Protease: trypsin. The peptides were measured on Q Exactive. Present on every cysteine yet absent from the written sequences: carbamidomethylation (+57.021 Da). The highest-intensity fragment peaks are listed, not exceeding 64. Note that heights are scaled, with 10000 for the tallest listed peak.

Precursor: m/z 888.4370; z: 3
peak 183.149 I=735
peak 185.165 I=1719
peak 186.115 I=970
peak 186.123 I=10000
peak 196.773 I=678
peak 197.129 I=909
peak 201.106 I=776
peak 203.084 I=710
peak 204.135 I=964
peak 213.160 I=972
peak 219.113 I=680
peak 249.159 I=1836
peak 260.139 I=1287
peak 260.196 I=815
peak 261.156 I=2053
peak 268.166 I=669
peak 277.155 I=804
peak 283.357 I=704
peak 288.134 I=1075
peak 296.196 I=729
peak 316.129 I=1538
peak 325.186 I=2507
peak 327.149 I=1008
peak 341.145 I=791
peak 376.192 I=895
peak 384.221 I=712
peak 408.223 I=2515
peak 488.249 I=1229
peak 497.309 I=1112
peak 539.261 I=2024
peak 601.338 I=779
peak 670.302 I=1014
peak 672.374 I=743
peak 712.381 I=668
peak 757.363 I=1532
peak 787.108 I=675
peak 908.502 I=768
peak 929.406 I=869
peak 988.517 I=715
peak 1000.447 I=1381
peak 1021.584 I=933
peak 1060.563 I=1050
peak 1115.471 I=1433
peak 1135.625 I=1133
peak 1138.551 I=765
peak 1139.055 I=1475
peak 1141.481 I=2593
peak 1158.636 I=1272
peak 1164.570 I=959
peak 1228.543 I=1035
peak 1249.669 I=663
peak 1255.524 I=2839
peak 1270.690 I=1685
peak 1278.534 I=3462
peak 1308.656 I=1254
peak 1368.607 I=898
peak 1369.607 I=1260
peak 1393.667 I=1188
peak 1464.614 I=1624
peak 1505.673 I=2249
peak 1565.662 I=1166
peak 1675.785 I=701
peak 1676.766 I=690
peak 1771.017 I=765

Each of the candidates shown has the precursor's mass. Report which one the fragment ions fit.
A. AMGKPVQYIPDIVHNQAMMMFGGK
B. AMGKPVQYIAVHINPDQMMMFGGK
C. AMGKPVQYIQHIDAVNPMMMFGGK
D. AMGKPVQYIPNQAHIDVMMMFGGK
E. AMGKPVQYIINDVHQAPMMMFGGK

Pick B, AMGKPVQYIAVHINPDQMMMFGGK. Matched b and y ions stand at 11 for A, 16 for B, 10 for C, 10 for D and 10 for E.

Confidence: high, 99%
Peak identities: y2-H2O at 186.123; b2 at 203.084; y2 at 204.135; y3 at 261.156; int(PVQ) at 325.186; y6-NH3²⁺ at 327.149; int(PDQ) at 341.145; y4 at 408.223; int(PVQY) at 488.249; y5 at 539.261; y6 at 670.302; int(PVQYIA) at 672.374; b7 at 712.381; y8 at 929.406; b9 at 988.517; y20²⁺ at 1138.551; y20²⁺+i at 1139.055; y10 at 1141.481; b11 at 1158.636; y11 at 1255.524; y12 at 1368.607; y12+i at 1369.607; y13 at 1505.673; y15 at 1675.785